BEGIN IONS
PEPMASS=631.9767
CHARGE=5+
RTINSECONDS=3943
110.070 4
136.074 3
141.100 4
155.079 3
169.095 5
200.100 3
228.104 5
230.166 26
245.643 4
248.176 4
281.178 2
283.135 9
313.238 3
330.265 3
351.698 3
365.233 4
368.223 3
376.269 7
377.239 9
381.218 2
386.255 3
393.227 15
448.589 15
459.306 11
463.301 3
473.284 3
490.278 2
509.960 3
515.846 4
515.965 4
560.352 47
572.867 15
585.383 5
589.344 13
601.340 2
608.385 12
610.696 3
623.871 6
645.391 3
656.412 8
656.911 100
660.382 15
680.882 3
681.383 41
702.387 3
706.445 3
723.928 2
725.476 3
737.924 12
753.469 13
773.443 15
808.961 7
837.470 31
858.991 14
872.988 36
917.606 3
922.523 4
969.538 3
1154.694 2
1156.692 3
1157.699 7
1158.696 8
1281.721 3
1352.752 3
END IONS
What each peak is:
376.269,y1
463.301,y2
560.352,y3
917.606,y4
459.306,y4^2
515.846,y5^2
572.867,y6^2
608.385,y7^2
656.911,y8^2
706.445,y9^2
393.227,b1
490.278,b2
589.344,b3
660.382,b4
623.871,b7^2
681.383,b8^2
737.924,b9^2
773.443,b10^2
808.961,b11^2
837.470,b12^2
872.988,b13^2
922.523,b14^2
365.233,a1
141.100,internal PA-28
169.095,internal PA
200.100,internal AAG
283.135,internal PAN
473.284,internal K(+229.16)D
585.383,internal NLK(+229.16)
601.340,internal QK(+229.16)D
702.387,internal TQK(+229.16)D
753.469,internal PANLK(+229.16)
136.074,immonium Y
230.166,whole tag
Proposed sequence: (+229.16)-YPVATQK(+229.16)DLAAGAVPANLK(+229.16)PSK(+229.16)
Assignment confidence: 0.99
Also possible: n/a
PTMs: a TMT 6/10/11-plex tag on the N-terminus, a TMT 6/10/11-plex tag on K7, a TMT 6/10/11-plex tag on K19 and a TMT 6/10/11-plex tag on K22 | Elemental formula: C133[13C]16H247N31[15N]4O38 | Error: -13.2 ppm | Bonds covered: 19 of 21 | Species: Mus musculus | Observed mass: 3154.847 Da | Residues the ladder does not order: T5-K7

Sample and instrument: Biological source: Mus musculus. Experimental condition: run type: fraction series; material: striatum; mixed conditions: vehicle + L-dopa and sitagliptin + L-dopa; fraction: fraction 03. Digestion of the proteins employed trypsin. Fragmentation was carried out by HCD, with Orbitrap Exploris 240 as the instrument.